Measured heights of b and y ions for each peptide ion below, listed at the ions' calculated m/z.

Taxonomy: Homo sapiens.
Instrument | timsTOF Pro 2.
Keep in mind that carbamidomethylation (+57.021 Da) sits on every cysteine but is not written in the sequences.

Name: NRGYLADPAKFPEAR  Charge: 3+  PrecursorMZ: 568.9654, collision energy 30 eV
246.156	0.16 = y_2
409.730	0.53 = y_7++
444.222	0.36 = b_8++
458.256	1.00 = y_8++
472.251	0.93 = y_4
491.236	0.34 = b_4
604.320	0.46 = b_5
617.322	0.15 = b_11++
619.320	0.95 = y_5
675.357	0.59 = b_6
730.370	0.59 = b_13++
747.415	0.85 = y_6
765.889	0.36 = b_14++
790.384	0.68 = b_7
818.452	0.55 = y_7
887.437	0.16 = b_8
915.505	0.32 = y_8
958.474	0.28 = b_9
1086.569	0.51 = b_10
1101.569	0.30 = y_10
1530.770	0.14 = b_14

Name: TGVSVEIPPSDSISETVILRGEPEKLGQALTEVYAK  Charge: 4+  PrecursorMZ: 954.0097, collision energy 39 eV
258.145	0.75 = b_3
345.177	0.58 = b_4
381.213	0.58 = y_3
444.245	0.64 = b_5
573.288	1.00 = b_6
686.372	0.43 = b_7
783.425	0.30 = b_8
894.493	0.90 = y_8
1069.571	0.45 = b_21++
1320.752	0.73 = y_12
1366.247	0.39 = y_25++
1423.761	0.79 = y_26++
1467.277	0.52 = y_27++
1515.803	0.36 = y_28++

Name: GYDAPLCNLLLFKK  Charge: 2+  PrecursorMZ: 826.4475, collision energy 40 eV
221.092	0.51 = b_2
275.208	0.12 = y_2
336.119	0.89 = b_3
407.156	0.45 = b_4
422.276	0.98 = y_3
504.209	0.13 = b_5
535.360	0.43 = y_4
648.444	0.13 = y_5
777.324	0.63 = b_7
875.571	0.23 = y_7
1004.451	0.25 = b_9
1035.602	0.23 = y_8
1117.535	0.22 = b_10
1148.686	0.12 = y_9
1245.739	1.00 = y_10
1316.776	0.39 = y_11
1431.803	0.12 = y_12

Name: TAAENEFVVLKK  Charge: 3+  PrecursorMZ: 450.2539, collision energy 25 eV
275.208	0.92 = y_2
373.172	0.68 = b_4
388.292	0.82 = y_3
487.215	0.54 = b_5
487.360	1.00 = y_4
488.795	0.77 = y_8++
553.316	0.24 = y_9++
586.429	0.63 = y_5
588.835	0.47 = y_10++
616.257	0.53 = b_6
624.353	0.56 = y_11++
733.497	0.52 = y_6
763.326	0.38 = b_7
862.540	0.38 = y_7
976.583	0.55 = y_8
1105.625	0.51 = y_9

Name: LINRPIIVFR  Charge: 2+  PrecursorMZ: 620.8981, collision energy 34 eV
322.187	0.88 = y_2
421.256	0.50 = y_3
497.319	1.00 = b_4
707.456	0.43 = b_6
744.477	0.76 = y_6
820.540	0.57 = b_7
919.609	0.86 = b_8
1014.621	0.40 = y_8
1066.677	0.84 = b_9

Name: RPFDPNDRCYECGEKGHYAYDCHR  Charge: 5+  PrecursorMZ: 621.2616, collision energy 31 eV
312.178	0.98 = y_2
472.209	0.37 = y_3
499.744	0.69 = b_8++
516.257	0.39 = b_4
587.235	1.00 = y_4
653.791	0.19 = y_10++
750.299	0.15 = y_5
821.336	0.18 = y_6
842.379	0.37 = b_7
891.360	0.45 = y_14++
984.399	0.67 = y_7

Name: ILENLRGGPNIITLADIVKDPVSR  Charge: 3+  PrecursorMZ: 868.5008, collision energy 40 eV
356.218	0.38 = b_3
400.735	0.24 = y_7++
457.277	0.83 = y_8++
458.272	0.64 = y_4
514.790	0.32 = y_9++
532.796	0.87 = b_10++
550.309	0.54 = y_10++
573.299	0.66 = y_5
583.345	0.22 = b_5
589.338	1.00 = b_11++
606.851	0.50 = y_11++
645.880	0.48 = b_12++
657.375	0.79 = y_12++
696.404	0.27 = b_13++
701.394	0.70 = y_6
800.462	0.29 = y_7
845.978	0.53 = b_16++
902.520	0.44 = b_17++
913.547	0.47 = y_8
933.028	0.47 = y_18++
1011.079	0.63 = y_19++
1028.573	0.33 = y_9
1064.585	0.20 = b_10
1073.615	0.50 = b_20++
1099.611	0.31 = y_10
1122.141	0.62 = b_21++
1124.642	0.30 = y_21++
1177.669	0.29 = b_11
1189.164	0.10 = y_22++
1212.695	0.30 = y_11
1290.753	0.10 = b_12
1313.742	0.12 = y_12
1426.826	0.20 = y_13

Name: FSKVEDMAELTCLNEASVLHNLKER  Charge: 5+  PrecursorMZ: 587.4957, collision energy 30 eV
304.162	0.10 = y_2
330.195	1.00 = y_5++
353.674	0.12 = b_6++
398.725	0.50 = y_6++
419.194	0.35 = b_7++
432.257	0.55 = y_3
455.267	0.48 = y_7++
462.271	0.42 = b_4
504.801	0.11 = y_8++
519.234	0.11 = b_9++
545.341	0.75 = y_4
548.317	0.35 = y_9++
583.836	0.42 = y_10++
591.314	0.10 = b_5
648.357	0.72 = y_11++
659.383	0.46 = y_5
705.378	0.11 = y_12++
706.341	0.20 = b_6
761.920	0.43 = y_13++
796.442	0.45 = y_6
837.381	0.24 = b_7
841.936	0.21 = y_14++
892.460	0.15 = y_15++
908.418	0.32 = b_8
909.526	0.10 = y_7
949.002	0.70 = y_16++
1008.595	0.28 = y_8
1037.461	0.20 = b_9
1095.627	0.37 = y_9
1150.545	0.23 = b_10
1166.664	0.21 = y_10
1295.707	0.15 = y_11
1522.834	0.50 = y_13

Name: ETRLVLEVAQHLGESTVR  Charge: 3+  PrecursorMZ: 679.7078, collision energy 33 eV
462.267	0.57 = y_4
470.777	1.00 = b_8++
598.823	0.47 = y_11++
648.331	0.97 = y_6
695.396	0.78 = b_12++
761.415	0.33 = y_7
825.962	0.80 = y_15++
898.474	0.42 = y_8
940.546	0.75 = b_8
1139.642	0.18 = b_10

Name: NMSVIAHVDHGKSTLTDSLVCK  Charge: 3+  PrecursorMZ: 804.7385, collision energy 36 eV
246.091	0.59 = b_2
333.123	0.60 = b_3
406.212	0.48 = y_3
519.296	0.59 = y_4
606.328	0.44 = y_5
645.325	1.00 = b_12++
723.375	0.80 = y_13++
753.371	0.32 = b_7
822.403	0.24 = y_7
898.952	0.42 = y_16++
934.470	0.27 = y_17++
935.487	0.55 = y_8
947.460	0.27 = b_18++
967.467	0.25 = b_9
991.012	0.39 = y_18++
1036.534	0.27 = y_9
1040.546	0.69 = y_19++
1084.062	0.12 = y_20++
1123.566	0.12 = y_10

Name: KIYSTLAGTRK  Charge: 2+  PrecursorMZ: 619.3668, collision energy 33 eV
242.186	0.31 = b_2
405.250	0.51 = b_3
461.283	0.71 = y_4
532.320	0.12 = y_5
645.404	0.79 = y_6
746.452	0.30 = y_7
833.484	0.61 = y_8
834.472	0.86 = b_8
996.547	1.00 = y_9
1091.621	0.27 = b_10
1109.631	0.54 = y_10

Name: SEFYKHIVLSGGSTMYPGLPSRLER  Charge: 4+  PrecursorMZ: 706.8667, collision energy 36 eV
364.150	0.15 = b_3
512.799	0.36 = y_9++
594.330	0.76 = y_10++
659.843	0.31 = b_12++
659.850	0.60 = y_11++
710.374	0.57 = y_12++
753.890	0.58 = y_13++
782.401	1.00 = y_14++
792.367	0.28 = b_6
810.912	0.51 = y_15++
854.428	0.40 = y_16++
905.452	0.17 = b_7
910.970	0.68 = y_17++
1017.046	0.32 = y_19++
1085.576	0.31 = y_20++
1149.623	0.38 = y_21++